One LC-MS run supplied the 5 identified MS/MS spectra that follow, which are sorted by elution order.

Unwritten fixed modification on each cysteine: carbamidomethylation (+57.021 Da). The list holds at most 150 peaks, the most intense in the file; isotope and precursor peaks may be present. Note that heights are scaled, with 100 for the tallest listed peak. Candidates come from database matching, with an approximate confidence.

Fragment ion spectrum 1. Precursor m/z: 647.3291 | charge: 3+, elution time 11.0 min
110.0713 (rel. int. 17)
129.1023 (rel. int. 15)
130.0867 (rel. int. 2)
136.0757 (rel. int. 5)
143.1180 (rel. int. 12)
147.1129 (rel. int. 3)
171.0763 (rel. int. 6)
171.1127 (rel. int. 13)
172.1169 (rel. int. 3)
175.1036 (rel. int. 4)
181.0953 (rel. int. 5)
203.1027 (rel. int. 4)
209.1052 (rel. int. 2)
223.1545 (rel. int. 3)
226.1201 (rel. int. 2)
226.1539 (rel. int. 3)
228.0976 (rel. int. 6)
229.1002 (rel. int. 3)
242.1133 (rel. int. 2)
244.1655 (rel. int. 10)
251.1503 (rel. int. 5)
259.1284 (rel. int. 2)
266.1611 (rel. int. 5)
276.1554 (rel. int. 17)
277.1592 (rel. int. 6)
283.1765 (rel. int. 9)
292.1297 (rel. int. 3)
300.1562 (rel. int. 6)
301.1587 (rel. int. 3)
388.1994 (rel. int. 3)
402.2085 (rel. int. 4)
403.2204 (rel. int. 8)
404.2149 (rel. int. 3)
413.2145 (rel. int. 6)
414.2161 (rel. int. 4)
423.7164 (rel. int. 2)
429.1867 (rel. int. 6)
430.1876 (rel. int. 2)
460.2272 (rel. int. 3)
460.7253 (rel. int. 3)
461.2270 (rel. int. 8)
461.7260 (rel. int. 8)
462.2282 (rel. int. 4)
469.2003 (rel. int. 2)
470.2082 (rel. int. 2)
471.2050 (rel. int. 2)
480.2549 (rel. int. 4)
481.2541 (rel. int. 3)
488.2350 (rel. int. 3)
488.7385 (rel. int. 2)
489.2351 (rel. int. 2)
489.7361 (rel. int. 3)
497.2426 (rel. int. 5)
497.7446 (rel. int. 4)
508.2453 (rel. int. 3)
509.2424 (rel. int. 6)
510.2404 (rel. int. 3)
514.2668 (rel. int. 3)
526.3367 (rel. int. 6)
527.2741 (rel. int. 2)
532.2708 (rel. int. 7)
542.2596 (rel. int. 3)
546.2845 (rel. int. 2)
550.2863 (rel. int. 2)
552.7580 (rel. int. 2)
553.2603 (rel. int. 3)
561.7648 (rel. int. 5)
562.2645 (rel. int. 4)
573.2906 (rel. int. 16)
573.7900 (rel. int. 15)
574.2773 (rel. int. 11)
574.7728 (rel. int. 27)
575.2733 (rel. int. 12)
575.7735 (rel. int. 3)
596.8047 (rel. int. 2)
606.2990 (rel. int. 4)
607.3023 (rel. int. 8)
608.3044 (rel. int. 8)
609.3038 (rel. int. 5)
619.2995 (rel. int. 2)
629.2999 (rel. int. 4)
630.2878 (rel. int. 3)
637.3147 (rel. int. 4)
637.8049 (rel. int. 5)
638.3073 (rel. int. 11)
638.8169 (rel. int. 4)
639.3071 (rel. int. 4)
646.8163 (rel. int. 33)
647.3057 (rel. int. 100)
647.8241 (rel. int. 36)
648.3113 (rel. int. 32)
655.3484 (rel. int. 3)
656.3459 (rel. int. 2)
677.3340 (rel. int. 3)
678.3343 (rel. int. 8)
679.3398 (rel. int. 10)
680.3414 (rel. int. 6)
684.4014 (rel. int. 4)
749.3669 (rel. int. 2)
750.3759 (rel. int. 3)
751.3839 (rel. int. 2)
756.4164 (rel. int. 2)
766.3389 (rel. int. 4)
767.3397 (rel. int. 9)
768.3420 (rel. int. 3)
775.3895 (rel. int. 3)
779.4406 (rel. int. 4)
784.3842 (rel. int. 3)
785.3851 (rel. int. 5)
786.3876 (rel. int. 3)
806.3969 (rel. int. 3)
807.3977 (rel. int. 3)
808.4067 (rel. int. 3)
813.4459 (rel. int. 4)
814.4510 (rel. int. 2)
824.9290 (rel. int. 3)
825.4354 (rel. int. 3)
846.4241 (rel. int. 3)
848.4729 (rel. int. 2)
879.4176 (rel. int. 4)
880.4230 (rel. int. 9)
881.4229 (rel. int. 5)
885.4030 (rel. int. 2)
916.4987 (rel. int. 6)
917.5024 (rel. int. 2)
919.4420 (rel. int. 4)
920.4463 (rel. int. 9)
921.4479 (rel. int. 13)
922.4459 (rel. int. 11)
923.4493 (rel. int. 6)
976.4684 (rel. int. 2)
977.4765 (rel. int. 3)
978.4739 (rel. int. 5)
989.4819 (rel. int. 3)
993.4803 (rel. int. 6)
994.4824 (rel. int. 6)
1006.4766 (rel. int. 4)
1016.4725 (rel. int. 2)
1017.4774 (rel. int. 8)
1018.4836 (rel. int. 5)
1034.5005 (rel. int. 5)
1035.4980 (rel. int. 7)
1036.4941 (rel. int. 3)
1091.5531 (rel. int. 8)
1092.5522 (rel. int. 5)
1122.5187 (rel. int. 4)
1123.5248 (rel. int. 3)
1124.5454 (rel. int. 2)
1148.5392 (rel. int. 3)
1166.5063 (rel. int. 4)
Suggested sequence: YQHLLDDNKEGTPGKPK, good, 90%
Chemical formula: C85H134N24O28
Calculated monoisotopic mass: 1938.9799 Da
Neutral mass: 1938.965 Da
Explained peaks:
imm(H): 110.0713
y1-H2O: 129.1023
y1-NH3: 130.0867
imm(Y): 136.0757
y1: 147.1129
y2-H2O: 226.1539
y2: 244.1655
b2: 292.1297
b3: 429.1867
b3 isotope: 430.1876
y5: 526.3367
b5: 655.3484
b5 isotope: 656.3459
y7: 684.4014
y14++: 756.4164
y8: 813.4459
y8 isotope: 814.4510
y15++: 824.9290
y15++ isotope: 825.4354
b7: 885.4030

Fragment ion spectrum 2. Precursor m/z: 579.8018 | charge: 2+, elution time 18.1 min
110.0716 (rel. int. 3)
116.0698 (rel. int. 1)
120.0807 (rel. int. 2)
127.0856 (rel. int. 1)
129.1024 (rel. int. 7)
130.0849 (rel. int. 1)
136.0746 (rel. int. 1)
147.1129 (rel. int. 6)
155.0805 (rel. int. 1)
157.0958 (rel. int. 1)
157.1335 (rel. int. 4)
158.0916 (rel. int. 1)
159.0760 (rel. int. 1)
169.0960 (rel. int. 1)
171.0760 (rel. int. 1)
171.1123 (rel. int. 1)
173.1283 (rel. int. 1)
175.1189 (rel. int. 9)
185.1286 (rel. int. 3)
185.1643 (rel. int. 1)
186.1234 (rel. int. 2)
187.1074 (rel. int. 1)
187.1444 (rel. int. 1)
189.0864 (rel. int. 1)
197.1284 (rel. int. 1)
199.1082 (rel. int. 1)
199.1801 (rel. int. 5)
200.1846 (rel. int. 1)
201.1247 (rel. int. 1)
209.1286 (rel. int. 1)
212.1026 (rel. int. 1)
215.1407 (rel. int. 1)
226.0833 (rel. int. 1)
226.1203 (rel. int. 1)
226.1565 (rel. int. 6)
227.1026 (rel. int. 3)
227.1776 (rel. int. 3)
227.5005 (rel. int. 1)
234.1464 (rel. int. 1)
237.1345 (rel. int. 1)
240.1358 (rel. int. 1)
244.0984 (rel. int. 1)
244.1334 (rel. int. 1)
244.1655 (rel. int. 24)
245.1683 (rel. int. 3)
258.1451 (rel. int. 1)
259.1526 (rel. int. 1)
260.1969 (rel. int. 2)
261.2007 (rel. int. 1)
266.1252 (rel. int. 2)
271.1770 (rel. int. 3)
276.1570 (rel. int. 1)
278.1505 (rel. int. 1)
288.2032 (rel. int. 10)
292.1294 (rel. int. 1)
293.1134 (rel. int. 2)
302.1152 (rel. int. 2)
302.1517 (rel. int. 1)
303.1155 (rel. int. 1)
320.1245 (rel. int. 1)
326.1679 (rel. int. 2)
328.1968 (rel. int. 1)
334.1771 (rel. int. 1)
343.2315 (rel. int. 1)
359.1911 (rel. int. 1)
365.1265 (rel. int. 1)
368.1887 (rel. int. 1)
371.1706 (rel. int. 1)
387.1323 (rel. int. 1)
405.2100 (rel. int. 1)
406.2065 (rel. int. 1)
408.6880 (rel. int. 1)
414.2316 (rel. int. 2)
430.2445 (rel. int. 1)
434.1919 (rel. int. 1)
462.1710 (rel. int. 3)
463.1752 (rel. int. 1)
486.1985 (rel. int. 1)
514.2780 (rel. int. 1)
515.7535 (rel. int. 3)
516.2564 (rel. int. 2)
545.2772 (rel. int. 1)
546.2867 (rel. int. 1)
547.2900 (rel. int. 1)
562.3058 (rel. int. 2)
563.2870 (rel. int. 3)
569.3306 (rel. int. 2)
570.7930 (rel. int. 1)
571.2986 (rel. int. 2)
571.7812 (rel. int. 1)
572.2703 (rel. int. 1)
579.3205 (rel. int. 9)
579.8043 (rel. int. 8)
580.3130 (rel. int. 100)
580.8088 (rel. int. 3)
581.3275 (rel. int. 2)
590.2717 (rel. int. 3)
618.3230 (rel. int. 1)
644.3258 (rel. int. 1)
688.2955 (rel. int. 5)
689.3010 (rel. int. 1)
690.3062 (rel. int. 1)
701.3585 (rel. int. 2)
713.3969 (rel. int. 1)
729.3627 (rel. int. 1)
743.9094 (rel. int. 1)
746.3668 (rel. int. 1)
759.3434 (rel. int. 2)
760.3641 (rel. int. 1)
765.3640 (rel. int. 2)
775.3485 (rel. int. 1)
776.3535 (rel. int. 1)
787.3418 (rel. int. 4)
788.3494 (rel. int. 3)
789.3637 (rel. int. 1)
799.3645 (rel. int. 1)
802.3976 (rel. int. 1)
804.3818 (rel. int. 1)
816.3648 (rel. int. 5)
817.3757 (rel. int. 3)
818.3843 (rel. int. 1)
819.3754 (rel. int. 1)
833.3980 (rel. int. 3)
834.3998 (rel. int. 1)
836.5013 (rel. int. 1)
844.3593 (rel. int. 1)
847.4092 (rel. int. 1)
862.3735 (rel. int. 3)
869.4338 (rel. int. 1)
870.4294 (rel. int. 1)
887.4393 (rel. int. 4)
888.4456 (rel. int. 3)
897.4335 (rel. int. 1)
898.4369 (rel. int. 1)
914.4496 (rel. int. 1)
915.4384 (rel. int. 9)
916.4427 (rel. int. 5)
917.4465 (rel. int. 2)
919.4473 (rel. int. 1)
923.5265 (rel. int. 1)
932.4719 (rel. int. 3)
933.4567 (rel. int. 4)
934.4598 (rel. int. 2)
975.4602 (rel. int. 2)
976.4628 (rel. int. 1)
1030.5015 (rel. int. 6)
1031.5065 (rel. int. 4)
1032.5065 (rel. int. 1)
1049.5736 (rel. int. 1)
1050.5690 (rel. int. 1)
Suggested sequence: KPGFCPEVPK, firm, 99%
Chemical formula: C53H83N13O14S
Calculated monoisotopic mass: 1157.5903 Da
Neutral mass: 1157.589 Da
Explained peaks:
imm(F): 120.0807
y1-H2O: 129.1024
y1-NH3: 130.0849
y1: 147.1129
b2-NH3: 209.1286
b2: 226.1565
y2: 244.1655
y2 isotope: 245.1683
PGF internal: 302.1517
PEV internal: 326.1679
y3: 343.2315
GFC internal: 365.1265
CPE internal: 387.1323
b7++: 408.6880
b4: 430.2445
CPEV internal: 486.1985
y9++: 515.7535
y9++ isotope: 516.2564
y5: 569.3306
p-H2O++: 570.7930
p-NH3++: 571.2986
b5-H2O: 572.2703
p++: 579.8043
b5: 590.2717
y6: 729.3627
b7: 816.3648
b7 isotope: 817.3757
b7 2nd isotope: 818.3843
a8: 887.4393
a8 isotope: 888.4456
b8-H2O: 897.4335
b8: 915.4384
b8 isotope: 916.4427
b8 2nd isotope: 917.4465
y8: 933.4567
y8 isotope: 934.4598
y9: 1030.5015
y9 isotope: 1031.5065
y9 2nd isotope: 1032.5065

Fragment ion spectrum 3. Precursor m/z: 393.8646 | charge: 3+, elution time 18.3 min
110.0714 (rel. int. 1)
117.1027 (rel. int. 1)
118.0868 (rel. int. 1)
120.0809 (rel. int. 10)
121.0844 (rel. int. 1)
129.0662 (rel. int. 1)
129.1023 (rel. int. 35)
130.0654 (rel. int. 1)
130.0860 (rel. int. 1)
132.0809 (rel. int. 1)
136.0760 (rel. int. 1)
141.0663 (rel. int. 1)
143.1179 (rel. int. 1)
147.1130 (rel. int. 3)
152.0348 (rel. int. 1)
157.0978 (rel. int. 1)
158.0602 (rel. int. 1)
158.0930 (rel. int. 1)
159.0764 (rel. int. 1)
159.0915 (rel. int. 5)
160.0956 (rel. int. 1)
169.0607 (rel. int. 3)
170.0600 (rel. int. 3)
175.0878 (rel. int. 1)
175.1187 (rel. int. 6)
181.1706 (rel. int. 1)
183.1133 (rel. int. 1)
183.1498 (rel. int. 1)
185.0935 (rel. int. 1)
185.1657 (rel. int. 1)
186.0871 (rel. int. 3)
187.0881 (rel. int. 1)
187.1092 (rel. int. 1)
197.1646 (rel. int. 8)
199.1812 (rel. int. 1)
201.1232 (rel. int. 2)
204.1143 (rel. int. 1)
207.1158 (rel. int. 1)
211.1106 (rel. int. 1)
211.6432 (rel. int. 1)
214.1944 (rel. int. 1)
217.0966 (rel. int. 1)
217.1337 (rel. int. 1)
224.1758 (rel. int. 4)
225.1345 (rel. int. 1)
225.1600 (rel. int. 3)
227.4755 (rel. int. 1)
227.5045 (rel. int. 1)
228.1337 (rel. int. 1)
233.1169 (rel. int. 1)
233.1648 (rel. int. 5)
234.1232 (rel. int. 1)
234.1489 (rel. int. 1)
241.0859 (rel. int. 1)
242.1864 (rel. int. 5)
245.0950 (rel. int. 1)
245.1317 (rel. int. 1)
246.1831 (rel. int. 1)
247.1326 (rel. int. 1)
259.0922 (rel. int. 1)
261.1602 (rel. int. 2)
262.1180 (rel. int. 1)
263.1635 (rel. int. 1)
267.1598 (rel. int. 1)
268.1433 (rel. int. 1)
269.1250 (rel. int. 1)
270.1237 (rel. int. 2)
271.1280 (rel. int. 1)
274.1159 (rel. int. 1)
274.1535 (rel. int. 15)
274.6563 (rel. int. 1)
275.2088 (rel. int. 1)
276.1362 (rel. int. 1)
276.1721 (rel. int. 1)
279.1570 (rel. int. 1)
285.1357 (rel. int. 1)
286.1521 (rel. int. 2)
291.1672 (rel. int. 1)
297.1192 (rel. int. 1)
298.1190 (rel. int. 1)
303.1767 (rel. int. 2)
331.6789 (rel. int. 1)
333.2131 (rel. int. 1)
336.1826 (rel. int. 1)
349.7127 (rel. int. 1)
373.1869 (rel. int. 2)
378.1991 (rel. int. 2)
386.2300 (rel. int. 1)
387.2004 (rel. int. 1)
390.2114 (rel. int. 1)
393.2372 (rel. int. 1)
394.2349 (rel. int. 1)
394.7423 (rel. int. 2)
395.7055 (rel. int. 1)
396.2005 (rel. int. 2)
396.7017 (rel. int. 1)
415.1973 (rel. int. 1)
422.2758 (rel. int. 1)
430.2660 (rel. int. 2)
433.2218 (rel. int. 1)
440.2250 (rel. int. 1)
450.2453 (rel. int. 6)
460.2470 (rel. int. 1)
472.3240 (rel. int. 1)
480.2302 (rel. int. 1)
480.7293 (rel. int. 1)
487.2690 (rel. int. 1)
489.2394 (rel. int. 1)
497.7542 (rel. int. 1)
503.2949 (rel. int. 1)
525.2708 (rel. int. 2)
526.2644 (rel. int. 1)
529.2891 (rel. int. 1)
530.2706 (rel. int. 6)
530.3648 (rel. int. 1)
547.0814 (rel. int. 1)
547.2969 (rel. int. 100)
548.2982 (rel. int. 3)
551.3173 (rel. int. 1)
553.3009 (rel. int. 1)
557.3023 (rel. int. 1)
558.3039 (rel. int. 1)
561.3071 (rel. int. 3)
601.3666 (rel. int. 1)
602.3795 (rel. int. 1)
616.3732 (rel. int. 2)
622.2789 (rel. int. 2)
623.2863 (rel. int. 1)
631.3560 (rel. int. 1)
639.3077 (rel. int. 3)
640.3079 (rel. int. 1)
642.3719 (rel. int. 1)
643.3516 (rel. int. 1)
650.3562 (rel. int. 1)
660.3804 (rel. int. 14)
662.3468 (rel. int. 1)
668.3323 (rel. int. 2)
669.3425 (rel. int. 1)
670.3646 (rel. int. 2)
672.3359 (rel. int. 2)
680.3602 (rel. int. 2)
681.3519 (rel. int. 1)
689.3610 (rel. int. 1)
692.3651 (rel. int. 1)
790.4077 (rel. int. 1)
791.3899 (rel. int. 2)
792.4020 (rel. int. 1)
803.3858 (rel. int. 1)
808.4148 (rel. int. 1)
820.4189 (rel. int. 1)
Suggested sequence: GQWQEEFKK, good, 90%
Chemical formula: C54H78N14O16
Calculated monoisotopic mass: 1178.5720 Da
Neutral mass: 1178.572 Da
Explained peaks:
imm(F): 120.0809
imm(F) isotope: 121.0844
y1-H2O: 129.1023
y1-NH3: 130.0860
y1: 147.1130
a2: 158.0930
imm(W): 159.0915
imm(W) isotope: 160.0956
b2-NH3: 169.0607
b2: 186.0871
b2 isotope: 187.0881
y3++: 211.6432
y4-H2O++: 267.1598
y2: 275.2088
y5-H2O++: 331.6789
y6-H2O++: 395.7055
y6-NH3++: 396.2005
y6-NH3++ isotope: 396.7017
y3: 422.2758
y7-NH3++: 489.2394
y7++: 497.7542
y4: 551.3173
y5-H2O: 662.3468
y5: 680.3602
y6-H2O: 790.4077
y6-NH3: 791.3899
y6: 808.4148

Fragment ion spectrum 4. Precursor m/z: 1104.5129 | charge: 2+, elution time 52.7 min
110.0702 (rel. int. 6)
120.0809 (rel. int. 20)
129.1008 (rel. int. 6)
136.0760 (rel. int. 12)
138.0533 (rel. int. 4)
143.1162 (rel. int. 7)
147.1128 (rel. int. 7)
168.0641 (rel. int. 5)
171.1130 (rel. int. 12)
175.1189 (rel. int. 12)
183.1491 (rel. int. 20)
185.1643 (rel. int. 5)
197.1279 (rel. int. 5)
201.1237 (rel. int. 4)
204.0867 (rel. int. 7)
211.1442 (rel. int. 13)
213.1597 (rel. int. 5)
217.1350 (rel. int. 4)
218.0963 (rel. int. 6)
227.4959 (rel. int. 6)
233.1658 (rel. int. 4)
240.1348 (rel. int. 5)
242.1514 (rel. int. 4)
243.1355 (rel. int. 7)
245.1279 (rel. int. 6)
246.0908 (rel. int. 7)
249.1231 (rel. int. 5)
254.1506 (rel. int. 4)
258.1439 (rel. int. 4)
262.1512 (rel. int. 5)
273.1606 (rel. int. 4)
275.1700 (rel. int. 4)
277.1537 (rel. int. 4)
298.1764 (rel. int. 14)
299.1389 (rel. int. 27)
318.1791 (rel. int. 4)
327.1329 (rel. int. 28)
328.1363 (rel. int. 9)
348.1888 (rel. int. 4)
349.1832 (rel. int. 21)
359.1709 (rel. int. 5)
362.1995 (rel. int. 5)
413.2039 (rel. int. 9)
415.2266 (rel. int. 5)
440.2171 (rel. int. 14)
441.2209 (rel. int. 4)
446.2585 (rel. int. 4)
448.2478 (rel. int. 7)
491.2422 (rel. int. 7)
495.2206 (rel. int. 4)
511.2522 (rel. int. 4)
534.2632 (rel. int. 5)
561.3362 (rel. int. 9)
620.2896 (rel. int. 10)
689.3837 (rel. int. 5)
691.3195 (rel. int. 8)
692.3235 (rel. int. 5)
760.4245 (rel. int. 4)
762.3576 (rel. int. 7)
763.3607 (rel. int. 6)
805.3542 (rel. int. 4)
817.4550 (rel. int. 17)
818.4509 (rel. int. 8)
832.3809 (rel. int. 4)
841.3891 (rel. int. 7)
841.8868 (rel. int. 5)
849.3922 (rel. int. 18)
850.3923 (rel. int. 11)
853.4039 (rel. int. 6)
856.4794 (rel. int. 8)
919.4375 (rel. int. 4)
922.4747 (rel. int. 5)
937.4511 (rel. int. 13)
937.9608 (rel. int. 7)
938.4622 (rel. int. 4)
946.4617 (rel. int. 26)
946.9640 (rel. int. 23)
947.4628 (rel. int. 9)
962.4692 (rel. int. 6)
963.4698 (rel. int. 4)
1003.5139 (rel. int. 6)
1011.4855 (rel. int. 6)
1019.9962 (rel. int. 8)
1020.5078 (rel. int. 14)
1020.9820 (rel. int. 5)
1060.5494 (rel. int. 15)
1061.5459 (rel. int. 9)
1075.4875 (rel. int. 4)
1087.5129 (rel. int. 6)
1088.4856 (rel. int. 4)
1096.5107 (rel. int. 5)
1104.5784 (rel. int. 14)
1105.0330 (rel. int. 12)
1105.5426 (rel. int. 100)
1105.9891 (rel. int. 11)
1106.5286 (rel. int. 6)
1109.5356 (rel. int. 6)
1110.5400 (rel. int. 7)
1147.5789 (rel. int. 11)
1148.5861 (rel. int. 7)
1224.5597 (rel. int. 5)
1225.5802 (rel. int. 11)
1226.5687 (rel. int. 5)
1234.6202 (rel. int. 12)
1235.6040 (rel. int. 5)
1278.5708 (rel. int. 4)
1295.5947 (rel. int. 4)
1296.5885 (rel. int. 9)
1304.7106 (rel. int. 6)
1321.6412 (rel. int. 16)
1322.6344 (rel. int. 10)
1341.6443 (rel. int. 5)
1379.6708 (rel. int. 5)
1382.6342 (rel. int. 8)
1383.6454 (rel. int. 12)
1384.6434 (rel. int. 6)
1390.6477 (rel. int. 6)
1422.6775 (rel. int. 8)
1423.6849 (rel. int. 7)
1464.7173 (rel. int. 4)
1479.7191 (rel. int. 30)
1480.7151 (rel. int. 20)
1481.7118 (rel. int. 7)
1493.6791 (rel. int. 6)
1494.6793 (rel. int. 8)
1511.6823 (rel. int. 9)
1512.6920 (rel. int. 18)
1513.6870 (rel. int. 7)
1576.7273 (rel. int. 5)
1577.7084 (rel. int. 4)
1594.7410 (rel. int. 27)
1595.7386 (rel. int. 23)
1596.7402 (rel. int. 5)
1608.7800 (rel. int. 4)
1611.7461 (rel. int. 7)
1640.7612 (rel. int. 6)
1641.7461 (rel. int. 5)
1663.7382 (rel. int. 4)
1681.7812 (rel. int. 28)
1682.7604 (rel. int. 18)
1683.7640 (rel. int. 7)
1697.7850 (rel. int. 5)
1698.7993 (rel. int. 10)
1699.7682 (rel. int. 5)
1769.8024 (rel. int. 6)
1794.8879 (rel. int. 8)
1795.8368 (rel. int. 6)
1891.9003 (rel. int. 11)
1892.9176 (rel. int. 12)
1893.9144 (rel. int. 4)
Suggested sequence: YYLASVESADFISAAEESQK, firm, 99%
Chemical formula: C98H146N22O36
Calculated monoisotopic mass: 2207.0270 Da
Neutral mass: 2207.011 Da
Explained peaks:
imm(F): 120.0809
y1-H2O: 129.1008
imm(Y): 136.0760
y1: 147.1128
y2-NH3: 258.1439
y2: 275.1700
a2: 299.1389
b2: 327.1329
b2 isotope: 328.1363
YLA internal: 348.1888
y3: 362.1995
b3: 440.2171
b3 isotope: 441.2209
y4: 491.2422
b4: 511.2522
y5: 620.2896
y6: 691.3195
y6 isotope: 692.3235
y7: 762.3576
y7 isotope: 763.3607
y8: 849.3922
y8 isotope: 850.3923
y9: 962.4692
y9 isotope: 963.4698
y10: 1109.5356
y10 isotope: 1110.5400
y11: 1224.5597
y12-NH3: 1278.5708
y12: 1295.5947
b12-H2O: 1341.6443
y13: 1382.6342
y13 isotope: 1383.6454
y13 2nd isotope: 1384.6434
y14-H2O: 1493.6791
y14-NH3: 1494.6793
y14: 1511.6823
y16: 1697.7850
y16 isotope: 1698.7993
b16-H2O: 1699.7682

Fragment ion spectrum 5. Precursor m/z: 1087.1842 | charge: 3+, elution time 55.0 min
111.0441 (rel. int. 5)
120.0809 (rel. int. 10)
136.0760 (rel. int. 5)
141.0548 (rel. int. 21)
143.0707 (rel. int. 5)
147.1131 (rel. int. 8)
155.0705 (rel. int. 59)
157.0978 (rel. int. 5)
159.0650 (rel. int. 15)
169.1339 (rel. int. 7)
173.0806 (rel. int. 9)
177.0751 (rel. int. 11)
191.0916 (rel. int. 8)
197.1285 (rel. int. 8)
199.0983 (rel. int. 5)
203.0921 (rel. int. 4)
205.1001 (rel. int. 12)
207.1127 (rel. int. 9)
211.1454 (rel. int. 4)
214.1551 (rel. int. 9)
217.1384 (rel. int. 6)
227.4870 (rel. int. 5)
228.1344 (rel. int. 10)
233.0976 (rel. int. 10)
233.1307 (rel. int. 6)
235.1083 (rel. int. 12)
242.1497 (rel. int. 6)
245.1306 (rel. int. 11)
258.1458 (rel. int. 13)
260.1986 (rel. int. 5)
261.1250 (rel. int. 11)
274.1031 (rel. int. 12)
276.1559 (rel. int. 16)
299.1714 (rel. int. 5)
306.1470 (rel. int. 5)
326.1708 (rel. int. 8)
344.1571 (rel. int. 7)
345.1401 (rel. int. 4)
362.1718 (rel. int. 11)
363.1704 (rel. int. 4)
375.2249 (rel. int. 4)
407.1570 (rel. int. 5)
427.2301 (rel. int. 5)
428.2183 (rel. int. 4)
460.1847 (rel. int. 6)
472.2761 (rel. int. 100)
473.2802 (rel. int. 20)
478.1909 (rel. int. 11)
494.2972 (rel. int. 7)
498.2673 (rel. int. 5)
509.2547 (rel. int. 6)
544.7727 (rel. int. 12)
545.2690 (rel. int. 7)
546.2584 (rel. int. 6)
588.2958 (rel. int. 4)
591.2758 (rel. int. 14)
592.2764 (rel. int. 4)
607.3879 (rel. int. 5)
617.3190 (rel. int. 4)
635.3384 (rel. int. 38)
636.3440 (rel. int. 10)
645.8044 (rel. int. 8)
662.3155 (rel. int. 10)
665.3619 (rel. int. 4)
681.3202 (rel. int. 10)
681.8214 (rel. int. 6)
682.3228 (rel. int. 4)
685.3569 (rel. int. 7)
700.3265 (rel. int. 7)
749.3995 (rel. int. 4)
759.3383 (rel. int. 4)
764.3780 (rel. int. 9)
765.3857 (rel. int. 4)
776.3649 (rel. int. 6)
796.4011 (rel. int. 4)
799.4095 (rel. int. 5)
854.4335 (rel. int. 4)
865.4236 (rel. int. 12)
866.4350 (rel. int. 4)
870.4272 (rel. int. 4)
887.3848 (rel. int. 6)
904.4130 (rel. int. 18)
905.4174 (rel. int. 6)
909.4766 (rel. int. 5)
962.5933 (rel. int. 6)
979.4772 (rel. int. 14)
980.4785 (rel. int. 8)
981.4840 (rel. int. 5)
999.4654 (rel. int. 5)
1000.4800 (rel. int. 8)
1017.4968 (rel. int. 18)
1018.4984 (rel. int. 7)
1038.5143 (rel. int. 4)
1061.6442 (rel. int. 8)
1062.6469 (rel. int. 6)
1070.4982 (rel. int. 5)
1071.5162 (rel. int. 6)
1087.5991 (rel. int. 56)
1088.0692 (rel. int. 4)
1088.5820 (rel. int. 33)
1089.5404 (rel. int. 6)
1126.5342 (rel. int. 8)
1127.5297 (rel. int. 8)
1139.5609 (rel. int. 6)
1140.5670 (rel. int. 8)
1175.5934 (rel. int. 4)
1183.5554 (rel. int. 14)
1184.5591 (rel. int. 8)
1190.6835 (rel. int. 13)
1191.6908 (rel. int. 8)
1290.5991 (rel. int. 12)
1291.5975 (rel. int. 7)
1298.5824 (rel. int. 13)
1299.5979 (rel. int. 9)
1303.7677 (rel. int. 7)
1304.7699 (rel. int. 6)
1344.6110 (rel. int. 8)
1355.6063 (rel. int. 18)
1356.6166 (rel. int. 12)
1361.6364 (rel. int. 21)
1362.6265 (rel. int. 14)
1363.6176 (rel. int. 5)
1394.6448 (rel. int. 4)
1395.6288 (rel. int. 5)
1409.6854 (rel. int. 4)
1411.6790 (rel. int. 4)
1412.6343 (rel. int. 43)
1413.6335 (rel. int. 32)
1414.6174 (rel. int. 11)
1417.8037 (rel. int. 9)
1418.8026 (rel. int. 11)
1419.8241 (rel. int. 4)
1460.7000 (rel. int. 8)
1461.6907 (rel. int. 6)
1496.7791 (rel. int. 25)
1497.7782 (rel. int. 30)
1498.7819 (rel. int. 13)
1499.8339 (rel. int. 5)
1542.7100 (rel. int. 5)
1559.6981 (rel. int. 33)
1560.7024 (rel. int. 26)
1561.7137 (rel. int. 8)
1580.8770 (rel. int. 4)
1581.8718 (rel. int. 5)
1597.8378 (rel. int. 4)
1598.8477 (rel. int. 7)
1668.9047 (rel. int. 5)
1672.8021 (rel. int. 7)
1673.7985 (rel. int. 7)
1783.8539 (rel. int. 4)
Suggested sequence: AYAGDIANQLASDAVQIFGGNGFNTEYPVEK, firm, 99%
Chemical formula: C145H215N37O49
Calculated monoisotopic mass: 3258.5469 Da
Neutral mass: 3258.531 Da
Explained peaks:
imm(F): 120.0809
imm(Y): 136.0760
y1: 147.1131
a2: 207.1127
b2: 235.1083
y2-H2O: 258.1458
ASD internal: 274.1031
y2: 276.1559
IAN internal: 299.1714
b3: 306.1470
PVE internal: 326.1708
NTE internal: 345.1401
b4: 363.1704
y3: 375.2249
YAGD internal: 407.1570
IANQ internal: 427.2301
b5-H2O: 460.1847
y4: 472.2761
y4 isotope: 473.2802
b5: 478.1909
b6: 591.2758
b6 isotope: 592.2764
y5-H2O: 617.3190
y5: 635.3384
y5 isotope: 636.3440
b7: 662.3155
b8-NH3: 759.3383
y6: 764.3780
y6 isotope: 765.3857
b8: 776.3649
y7: 865.4236
b9-NH3: 887.3848
b9: 904.4130
b9 isotope: 905.4174
y8: 979.4772
y8 isotope: 980.4785
y8 2nd isotope: 981.4840
b10-NH3: 1000.4800
b10: 1017.4968
b10 isotope: 1018.4984
b11-NH3: 1071.5162
y9: 1126.5342
y9 isotope: 1127.5297
y10: 1183.5554
y10 isotope: 1184.5591
b13: 1290.5991
b13 isotope: 1291.5975
b14-NH3: 1344.6110
b14: 1361.6364
y13-NH3: 1394.6448
b15: 1460.7000
b15 isotope: 1461.6907

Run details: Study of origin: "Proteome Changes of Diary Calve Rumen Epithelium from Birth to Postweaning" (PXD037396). Sample from Bos taurus. Recorded for this sample: strain: Holstein; material: rumen epithelium. Proteins were digested with trypsin. The peptide ions were fragmented by HCD; the mass spectrometer was Q Exactive HF.